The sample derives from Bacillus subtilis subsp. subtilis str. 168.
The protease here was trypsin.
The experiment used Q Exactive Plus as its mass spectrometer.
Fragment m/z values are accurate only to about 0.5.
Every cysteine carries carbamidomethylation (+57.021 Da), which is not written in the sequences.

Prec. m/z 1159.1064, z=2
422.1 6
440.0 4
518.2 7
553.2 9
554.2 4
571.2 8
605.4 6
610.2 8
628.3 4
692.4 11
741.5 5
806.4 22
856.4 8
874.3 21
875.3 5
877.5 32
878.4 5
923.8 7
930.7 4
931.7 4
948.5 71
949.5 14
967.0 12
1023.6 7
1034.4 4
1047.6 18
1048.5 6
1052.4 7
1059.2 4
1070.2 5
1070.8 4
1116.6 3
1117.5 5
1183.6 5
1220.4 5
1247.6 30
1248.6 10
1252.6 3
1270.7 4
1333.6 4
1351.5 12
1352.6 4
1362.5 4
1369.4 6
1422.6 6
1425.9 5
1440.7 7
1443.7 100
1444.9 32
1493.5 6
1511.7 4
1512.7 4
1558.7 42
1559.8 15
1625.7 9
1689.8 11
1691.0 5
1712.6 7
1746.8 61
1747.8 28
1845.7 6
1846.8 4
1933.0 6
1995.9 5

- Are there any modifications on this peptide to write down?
  Negative.

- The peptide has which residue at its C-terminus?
  K (lysine).

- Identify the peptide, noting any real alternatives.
  VTALSVGMDPVLSVAANSSGGVTGK
Match confidence: 99%
Runners-up: -

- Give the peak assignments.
  * 1443.7 = y(16)+
* 948.5 = y(11)+
* 1746.8 = y(19)+
* 1558.7 = y(17)+
* 877.5 = y(10)+
* 1444.9 = y(16)+ isotope
* 1247.6 = y(14)+
* 1747.8 = y(19)+ isotope
* 806.4 = y(9)+
* 874.3 = b(9)+
* 1047.6 = y(12)+
* 1559.8 = y(17)+ isotope
* 949.5 = y(11)+ isotope
* 1351.5 = b(14)-H2O+
* 967.0 = y(21)++
* 692.4 = y(8)+
* 1689.8 = y(18)+
* 1248.6 = y(14)+ isotope
* 1625.7 = b(17)+
* 553.2 = b(6)-H2O+
* 856.4 = b(9)-H2O+
* 571.2 = b(6)+
* 610.2 = b(7)-H2O+
* 1712.6 = b(18)+
* 1052.4 = b(11)-H2O+
* 1023.6 = y(22)++
* 518.2 = y(6)+
* 1440.7 = b(15)+
* 1422.6 = b(15)-H2O+
* 1845.7 = y(20)+
* 605.4 = y(7)+
* 1933.0 = y(21)+
* 1048.5 = y(12)+ isotope
* 1995.9 = b(22)-NH3+
* 741.5 = b(8)-H2O+
* 1425.9 = y(16)-H2O+
* 1183.6 = b(12)+
* 1117.5 = y(13)-NH3+
* 878.4 = y(10)+ isotope
* 1691.0 = y(18)+ isotope
* 875.3 = b(9)+ isotope
* 1511.7 = b(16)+
* 1352.6 = b(14)-H2O+ isotope
* 554.2 = b(6)-H2O+ isotope
* 628.3 = b(7)+
* 1059.2 = y(23)++
* 1512.7 = b(16)+ isotope
* 1270.7 = b(13)+
* 1846.8 = y(20)+ isotope
* 1116.6 = y(13)-H2O+
* 1252.6 = b(13)-H2O+

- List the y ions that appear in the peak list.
  y6, y7, y8, y9, y10, y11, y12, y14, y16, y17, y18, y19, y20, y21, y22 and y23.